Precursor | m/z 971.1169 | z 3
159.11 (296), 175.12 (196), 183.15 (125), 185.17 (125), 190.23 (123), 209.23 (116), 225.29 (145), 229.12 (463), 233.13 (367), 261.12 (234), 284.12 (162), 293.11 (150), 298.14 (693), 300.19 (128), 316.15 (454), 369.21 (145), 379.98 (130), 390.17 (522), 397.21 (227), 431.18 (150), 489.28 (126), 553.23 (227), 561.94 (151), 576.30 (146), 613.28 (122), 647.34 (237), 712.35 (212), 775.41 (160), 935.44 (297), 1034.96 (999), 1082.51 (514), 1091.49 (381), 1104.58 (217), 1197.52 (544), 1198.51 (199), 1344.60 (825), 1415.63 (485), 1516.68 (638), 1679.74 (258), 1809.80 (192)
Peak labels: 175.12 y1 +R, 489.28 y4 +EGK, 576.30 y5 +S, 647.34 y6 +A, 775.41 y7 +Q, 935.44 y8 +C[Carbamidomethyl], 1082.51 y9 +F, 1197.52 y10 +D, 1344.60 y11 +F, 1415.63 y12 +A, 1516.68 y13 +T, 1679.74 y14 +Y, 1034.96 y17(2+) +PYE, 1091.49 y18(2+) +L, 229.12 b2 +LD, 316.15 b3 +S, 298.14 b3-H2O, 397.21 b4-H2O, 613.28 b6-H2O, 712.35 b7-H2O, 233.13 int. PY-CO, 261.12 int. PY, 293.11 int. YE, 300.19 int. SVL, 390.17 int. PYE, 553.23 int. PYEY
Top hit: LDSVESVLPYEYTAFDFC[Carbamidomethyl]QASEGKR
ID confidence: 0.99
Calculated mass: 2910.3382 Da; Mass error: -3.2 ppm; Intensity explained: 81%; Protein: Transmembrane 9 superfamily member 2 (TM9SF2, Q99805); Measured neutral mass: 2910.329 Da

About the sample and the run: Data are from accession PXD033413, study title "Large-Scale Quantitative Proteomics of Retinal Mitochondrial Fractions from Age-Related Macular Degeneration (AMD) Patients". Sample origin: Homo sapiens. The sample: material: retinal pigment epithelium, organelle-enriched fraction; clinical group: early AMD (Minnesota Grading System stage 2). The proteins underwent trypsin digestion. MS used: Orbitrap Fusion Lumos.